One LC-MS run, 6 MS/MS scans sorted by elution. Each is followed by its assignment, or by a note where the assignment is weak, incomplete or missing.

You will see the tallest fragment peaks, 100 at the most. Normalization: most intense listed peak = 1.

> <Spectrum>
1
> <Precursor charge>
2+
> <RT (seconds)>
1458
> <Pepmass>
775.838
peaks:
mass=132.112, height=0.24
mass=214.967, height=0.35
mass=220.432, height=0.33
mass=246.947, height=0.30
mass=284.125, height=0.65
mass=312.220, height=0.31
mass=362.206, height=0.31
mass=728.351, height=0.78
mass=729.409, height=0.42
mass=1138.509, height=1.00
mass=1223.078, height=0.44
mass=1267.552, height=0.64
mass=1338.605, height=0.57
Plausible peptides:
* DPAEGD[-18.0106]GAQPEETPR (35%)
Fragment annotation: y6 at 728.35; y11 at 1138.51; y12 at 1267.55; y13 at 1338.61; b3 at 284.13

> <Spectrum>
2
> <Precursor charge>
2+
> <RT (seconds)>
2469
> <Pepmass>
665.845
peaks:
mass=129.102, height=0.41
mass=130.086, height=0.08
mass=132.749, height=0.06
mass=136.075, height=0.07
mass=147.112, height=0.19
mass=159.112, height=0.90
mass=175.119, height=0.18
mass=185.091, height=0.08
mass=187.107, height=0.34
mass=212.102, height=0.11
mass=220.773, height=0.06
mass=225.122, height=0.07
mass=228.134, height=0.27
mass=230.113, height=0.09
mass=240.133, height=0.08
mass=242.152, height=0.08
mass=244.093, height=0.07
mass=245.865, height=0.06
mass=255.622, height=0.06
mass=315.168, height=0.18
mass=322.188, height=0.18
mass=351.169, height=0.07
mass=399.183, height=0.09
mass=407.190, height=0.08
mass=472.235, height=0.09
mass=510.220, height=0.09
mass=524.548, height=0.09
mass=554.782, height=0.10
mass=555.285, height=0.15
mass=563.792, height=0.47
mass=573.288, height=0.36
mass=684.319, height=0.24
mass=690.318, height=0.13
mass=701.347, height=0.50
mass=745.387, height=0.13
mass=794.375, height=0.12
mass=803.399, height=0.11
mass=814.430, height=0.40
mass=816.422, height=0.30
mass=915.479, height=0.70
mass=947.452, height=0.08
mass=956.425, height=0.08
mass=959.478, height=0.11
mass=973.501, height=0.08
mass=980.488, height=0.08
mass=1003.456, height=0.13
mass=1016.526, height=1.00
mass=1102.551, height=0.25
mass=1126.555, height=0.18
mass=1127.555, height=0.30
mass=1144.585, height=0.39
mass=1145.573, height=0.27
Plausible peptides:
* SVQTTLQTD[-18.0106]EVK (70%)
* SVQTTLQTDE[-18.0106]VK (10%)
* SVQTTLQT[-18.0106]DEVK (5%)
The doubt is over which residue is modified.
Fragment annotation (top candidate): y1 at 147.11; y4 at 472.24; y5 at 573.29; y6 at 701.35; y7 at 814.43; y8 at 915.48; y9 at 1016.53; y10 at 1144.59; b2 at 187.11; b3 at 315.17; y1-H2O at 129.10; y1-NH3 at 130.09; y6-NH3 at 684.32; y10-NH3 at 1127.56; y10-H2O++ at 563.79; a2 at 159.11; internal QT-H2O at 212.10; internal VQ at 228.13; internal QT at 230.11; internal LQ at 242.15

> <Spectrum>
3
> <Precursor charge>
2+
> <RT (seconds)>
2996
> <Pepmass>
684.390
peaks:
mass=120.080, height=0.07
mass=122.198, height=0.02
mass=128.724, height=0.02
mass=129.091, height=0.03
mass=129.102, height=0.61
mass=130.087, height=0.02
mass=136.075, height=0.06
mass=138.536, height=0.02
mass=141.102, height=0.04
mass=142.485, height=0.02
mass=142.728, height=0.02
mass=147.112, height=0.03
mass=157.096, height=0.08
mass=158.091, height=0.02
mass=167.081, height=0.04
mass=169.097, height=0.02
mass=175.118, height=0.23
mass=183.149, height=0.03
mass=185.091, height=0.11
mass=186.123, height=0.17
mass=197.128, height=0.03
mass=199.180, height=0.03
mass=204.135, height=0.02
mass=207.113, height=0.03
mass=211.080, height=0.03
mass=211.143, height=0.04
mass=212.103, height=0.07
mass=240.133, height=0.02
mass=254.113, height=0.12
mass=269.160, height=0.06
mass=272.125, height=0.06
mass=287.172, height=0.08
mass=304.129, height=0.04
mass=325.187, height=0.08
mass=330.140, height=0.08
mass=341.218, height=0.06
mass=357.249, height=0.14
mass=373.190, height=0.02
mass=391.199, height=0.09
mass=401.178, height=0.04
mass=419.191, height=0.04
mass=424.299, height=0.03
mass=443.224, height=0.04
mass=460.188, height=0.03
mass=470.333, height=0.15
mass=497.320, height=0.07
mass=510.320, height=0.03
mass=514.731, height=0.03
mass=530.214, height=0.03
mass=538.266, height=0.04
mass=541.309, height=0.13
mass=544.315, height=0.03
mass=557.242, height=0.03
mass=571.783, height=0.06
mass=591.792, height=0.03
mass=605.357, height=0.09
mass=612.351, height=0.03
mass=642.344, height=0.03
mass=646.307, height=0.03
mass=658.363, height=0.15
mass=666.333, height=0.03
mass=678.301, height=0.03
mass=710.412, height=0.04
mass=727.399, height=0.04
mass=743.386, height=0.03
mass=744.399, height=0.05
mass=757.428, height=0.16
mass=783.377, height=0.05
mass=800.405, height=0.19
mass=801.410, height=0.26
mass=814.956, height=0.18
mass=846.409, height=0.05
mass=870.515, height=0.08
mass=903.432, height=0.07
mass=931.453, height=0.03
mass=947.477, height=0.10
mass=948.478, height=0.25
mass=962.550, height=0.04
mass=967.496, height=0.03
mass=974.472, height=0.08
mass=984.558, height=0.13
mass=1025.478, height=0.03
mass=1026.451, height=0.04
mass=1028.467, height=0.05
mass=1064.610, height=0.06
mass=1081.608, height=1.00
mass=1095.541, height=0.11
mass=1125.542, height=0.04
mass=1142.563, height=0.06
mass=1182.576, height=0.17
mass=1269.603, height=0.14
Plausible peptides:
* TGKPNLVNGLQAR (99%)
Calculated mass: 1366.7681 Da; Explained intensity: 30%; Specificity: one end was not made by the enzyme; Order not fixed by the main ion series: T1-G2, G9-A12
Fragment annotation: y1 at 175.12; y5 at 544.32; y6 at 658.36; y7 at 757.43; y8 at 870.52; y9 at 984.56; y10 at 1081.61; y10++ at 541.31; y11++ at 605.36; b3 at 287.17; b7 at 710.41; y1-NH3 at 158.09; b3-H2O at 269.16; internal PNL at 325.19

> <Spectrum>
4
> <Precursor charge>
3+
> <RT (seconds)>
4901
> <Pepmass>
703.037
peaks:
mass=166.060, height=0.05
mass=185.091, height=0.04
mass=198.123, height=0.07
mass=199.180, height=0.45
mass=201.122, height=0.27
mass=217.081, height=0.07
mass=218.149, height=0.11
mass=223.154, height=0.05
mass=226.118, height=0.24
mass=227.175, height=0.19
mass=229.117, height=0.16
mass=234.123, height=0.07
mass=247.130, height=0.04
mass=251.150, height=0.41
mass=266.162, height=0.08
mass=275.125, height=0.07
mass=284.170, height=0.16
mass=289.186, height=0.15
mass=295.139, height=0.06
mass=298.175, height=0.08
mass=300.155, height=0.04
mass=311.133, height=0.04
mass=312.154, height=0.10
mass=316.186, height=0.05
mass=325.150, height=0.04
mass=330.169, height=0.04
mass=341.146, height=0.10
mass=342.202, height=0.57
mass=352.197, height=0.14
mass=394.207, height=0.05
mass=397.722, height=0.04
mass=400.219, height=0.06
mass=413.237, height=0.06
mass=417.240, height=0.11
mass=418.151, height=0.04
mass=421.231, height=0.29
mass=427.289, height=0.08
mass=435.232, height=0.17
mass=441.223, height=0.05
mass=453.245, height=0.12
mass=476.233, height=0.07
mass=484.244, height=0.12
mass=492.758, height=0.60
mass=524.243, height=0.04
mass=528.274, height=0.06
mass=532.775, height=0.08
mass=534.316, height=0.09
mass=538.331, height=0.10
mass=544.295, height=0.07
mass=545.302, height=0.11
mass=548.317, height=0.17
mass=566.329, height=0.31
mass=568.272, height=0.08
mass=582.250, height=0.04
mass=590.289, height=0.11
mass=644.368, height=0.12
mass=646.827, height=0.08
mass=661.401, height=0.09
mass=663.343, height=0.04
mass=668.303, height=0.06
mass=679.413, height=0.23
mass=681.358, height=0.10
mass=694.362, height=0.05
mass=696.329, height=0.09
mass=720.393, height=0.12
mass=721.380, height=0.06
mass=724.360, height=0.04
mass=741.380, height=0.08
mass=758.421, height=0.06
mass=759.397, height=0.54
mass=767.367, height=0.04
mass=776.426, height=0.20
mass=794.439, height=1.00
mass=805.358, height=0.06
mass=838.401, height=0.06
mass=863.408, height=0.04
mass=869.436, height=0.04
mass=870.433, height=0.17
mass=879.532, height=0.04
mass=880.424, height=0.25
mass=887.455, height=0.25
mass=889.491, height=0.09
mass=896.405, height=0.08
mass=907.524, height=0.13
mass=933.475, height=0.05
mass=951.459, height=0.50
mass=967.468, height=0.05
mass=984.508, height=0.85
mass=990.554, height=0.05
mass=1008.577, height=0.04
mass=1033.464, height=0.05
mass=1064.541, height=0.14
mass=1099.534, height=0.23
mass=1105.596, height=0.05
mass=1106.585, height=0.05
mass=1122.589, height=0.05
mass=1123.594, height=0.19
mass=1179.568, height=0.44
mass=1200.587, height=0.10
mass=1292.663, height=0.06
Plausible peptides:
* LHTTLLDITDPQS[+27.9949]VQQAAK (90%)
Calculated mass: 2106.0957 Da; Explained intensity: 68%; Order not fixed by the main ion series: L1-H2, A18-K19
Fragment annotation: y2 at 218.15; y3 at 289.19; y4 at 417.24; y5 at 545.30; y6 at 644.37; y7 at 759.40; y8 at 887.46; y9 at 984.51; y9++ at 492.76; y10 at 1099.53; y11 at 1200.59; b2 at 251.15; b3 at 352.20; b4 at 453.25; b5 at 566.33; b6 at 679.41; b7 at 794.44; b7++ at 397.72; b8 at 907.52; b9 at 1008.58; b10 at 1123.59; y2-NH3 at 201.12; y4-NH3 at 400.22; y5-NH3 at 528.27; y7-H2O at 741.38; y8-NH3 at 870.43; y9-NH3++ at 484.24; b4-H2O at 435.23; b5-H2O at 548.32; b6-H2O at 661.40; b7-H2O at 776.43; b9-H2O at 990.55; b10-H2O at 1105.60; a2 at 223.15; a5 at 538.33; a8 at 879.53; internal PQ-CO at 198.12; internal LL-CO at 199.18; internal TD at 217.08; internal PQ at 226.12; internal LL at 227.18; internal LD at 229.12; internal TTL-H2O at 298.18; internal TTL at 316.19; internal DPQ at 341.15; internal LLD at 342.20; internal PQS[+27.9949]VQ at 568.27; internal PQS[+27.9949]VQQ at 696.33

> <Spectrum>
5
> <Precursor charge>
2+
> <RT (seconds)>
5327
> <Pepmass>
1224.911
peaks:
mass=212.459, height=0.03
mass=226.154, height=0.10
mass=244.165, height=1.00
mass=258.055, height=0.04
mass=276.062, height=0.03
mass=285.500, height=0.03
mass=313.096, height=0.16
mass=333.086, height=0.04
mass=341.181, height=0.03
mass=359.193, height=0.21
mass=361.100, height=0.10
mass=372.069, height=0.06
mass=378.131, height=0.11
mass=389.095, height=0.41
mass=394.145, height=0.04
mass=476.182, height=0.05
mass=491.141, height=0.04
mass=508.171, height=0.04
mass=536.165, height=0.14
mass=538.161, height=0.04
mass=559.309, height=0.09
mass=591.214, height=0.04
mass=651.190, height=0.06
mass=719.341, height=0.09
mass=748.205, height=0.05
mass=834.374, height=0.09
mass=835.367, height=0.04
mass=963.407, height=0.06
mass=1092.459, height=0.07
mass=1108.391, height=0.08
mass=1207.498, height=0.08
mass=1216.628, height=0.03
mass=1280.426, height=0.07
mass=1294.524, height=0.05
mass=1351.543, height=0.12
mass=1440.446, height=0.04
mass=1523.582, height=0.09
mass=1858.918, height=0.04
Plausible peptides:
* C[+57.0215]N[-17.0265]MFDDC[+57.0215]GDGSDEEDC[+57.0215]SIDPK (75%)
Fragment annotation: y2 at 244.17; y3 at 359.19; y5 at 559.31; y6 at 719.34; y7 at 834.37; y8 at 963.41; y9 at 1092.46; y10 at 1207.50; y11 at 1294.52; y12 at 1351.54; y14 at 1523.58; b2 at 258.06; b3 at 389.10; b4 at 536.17; b5 at 651.19; y2-H2O at 226.15; y3-H2O at 341.18; b3-NH3 at 372.07; b6-H2O at 748.21; a3 at 361.10; a4 at 508.17; internal DC[+57.0215]G at 333.09; internal FDD at 378.13; internal MFD at 394.15; internal DC[+57.0215]SI at 476.18; internal FDDC[+57.0215] at 538.16

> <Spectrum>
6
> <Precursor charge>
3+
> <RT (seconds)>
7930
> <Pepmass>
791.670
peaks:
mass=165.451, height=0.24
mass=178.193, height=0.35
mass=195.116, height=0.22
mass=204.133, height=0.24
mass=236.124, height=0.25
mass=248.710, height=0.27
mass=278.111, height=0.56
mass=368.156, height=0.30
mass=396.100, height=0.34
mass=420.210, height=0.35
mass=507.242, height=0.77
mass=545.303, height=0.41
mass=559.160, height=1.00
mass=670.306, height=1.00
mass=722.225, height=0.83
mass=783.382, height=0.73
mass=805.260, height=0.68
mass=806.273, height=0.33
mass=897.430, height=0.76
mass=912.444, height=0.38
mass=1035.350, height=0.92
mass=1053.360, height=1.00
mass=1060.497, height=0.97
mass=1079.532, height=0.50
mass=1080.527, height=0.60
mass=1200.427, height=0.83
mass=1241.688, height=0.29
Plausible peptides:
* C[+39.9949]HDYYTTEFLYNLYSSEGK (70%)
Fragment annotation: y2 at 204.13; y4 at 420.21; y5 at 507.24; y6 at 670.31; y7 at 783.38; y8 at 897.43; y9 at 1060.50; b3 at 396.10; b4 at 559.16; b5 at 722.23; b8 at 1053.36; b9 at 1200.43; b6-H2O at 805.26; b8-H2O at 1035.35; internal YN at 278.11

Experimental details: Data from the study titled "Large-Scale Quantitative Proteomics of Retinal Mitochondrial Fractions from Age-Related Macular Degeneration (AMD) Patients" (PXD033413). The sample was obtained from Homo sapiens. Sample conditions: material: retinal pigment epithelium, organelle-enriched fraction; clinical group: no AMD (Minnesota Grading System stage 1). The sample was digested using trypsin. The instrument in this experiment was Orbitrap Fusion Lumos.